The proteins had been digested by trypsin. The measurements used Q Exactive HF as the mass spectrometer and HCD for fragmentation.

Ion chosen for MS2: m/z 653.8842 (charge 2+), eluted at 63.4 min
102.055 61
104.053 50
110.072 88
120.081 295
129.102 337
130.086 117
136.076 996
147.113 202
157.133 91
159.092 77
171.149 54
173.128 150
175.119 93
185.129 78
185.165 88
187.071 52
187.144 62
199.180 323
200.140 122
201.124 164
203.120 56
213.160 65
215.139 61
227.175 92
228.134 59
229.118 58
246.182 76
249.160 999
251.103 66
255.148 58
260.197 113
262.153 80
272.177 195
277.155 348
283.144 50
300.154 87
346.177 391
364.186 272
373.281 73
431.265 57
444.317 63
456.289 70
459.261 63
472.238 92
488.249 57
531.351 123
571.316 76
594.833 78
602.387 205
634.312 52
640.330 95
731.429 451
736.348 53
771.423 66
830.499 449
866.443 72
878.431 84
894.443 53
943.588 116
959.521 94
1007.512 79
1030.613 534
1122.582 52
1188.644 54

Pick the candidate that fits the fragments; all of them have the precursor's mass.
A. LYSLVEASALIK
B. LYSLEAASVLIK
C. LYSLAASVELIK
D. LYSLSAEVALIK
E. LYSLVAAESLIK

A, that is, LYSLVEASALIK. b and y ion matches: 12 for A, 8 for B, 8 for C, 9 for D and 9 for E.

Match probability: 0.99
Fragment annotation:
- 102.055: immonium E
- 129.102: y1-H2O
- 130.086: y1-NH3
- 136.076: immonium Y
- 147.113: y1
- 157.133: internal-AL-CO
- 173.128: internal-SL-CO
- 185.129: internal-AL
- 185.165: internal-LV-CO
- 199.180: internal-LI-CO
- 201.124: internal-SL
- 213.160: internal-LV
- 227.175: internal-LI
- 229.118: internal-VE
- 249.160: a2
- 251.103: internal-YS
- 260.197: y2
- 277.155: b2
- 300.154: internal-VEA
- 346.177: b3-H2O
- 364.186: b3
- 373.281: y3
- 444.317: y4
- 459.261: b4-H2O
- 531.351: y5
- 602.387: y6
- 731.429: y7
- 830.499: y8
- 943.588: y9
- 1030.613: y10